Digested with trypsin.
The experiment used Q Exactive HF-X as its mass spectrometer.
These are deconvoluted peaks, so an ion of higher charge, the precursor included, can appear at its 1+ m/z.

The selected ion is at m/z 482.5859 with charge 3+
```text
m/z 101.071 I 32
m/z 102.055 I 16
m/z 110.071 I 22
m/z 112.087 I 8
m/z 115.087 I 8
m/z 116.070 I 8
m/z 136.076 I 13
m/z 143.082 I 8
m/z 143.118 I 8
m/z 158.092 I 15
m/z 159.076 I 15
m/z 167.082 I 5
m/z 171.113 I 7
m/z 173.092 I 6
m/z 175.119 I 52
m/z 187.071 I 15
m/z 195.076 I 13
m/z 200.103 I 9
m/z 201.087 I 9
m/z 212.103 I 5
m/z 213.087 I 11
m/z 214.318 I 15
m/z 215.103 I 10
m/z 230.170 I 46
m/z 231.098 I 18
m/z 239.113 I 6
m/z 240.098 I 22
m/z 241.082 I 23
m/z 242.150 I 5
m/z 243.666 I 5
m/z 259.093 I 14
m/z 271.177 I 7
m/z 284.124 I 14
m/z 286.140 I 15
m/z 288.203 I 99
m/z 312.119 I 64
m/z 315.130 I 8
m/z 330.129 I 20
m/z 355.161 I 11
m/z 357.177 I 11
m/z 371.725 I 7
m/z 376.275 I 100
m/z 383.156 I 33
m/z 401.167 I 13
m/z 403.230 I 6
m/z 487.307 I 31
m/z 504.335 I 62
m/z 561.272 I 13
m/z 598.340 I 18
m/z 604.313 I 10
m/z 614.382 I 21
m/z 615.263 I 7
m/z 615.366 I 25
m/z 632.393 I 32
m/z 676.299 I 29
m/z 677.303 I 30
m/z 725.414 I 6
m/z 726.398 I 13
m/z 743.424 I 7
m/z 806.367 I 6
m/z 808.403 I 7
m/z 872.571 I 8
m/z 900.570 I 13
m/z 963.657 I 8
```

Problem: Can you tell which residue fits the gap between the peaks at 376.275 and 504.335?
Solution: That is a gap of 128.060, so it matches glutamine (Q) (residue mass 128.059).

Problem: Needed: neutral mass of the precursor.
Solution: The expression (m/z − 1.00728) × 3 evaluates to 1444.736 Da.

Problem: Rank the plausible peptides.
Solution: EEAAVDAQQQK(tmt)
Certainty: confident
Competing matches: none in contention

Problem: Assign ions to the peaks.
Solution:
- 376.275: y1
- 312.119: b3-H2O
- 504.335: y2
- 230.170: intact tag
- 383.156: b4-H2O
- 632.393: y3
- 101.071: imm(Q)
- 487.307: y2-NH3
- 615.366: y3-NH3
- 241.082: b2-H2O
- 614.382: y3-H2O
- 330.129: b3
- 231.098: a2
- 102.055: a1
- 286.140: AVD internal
- 259.093: b2
- 401.167: b4
- 357.177: AAVD internal
- 315.130: DAQ internal
- 743.424: y4-NH3
- 615.263: b6
- 242.150: AAV internal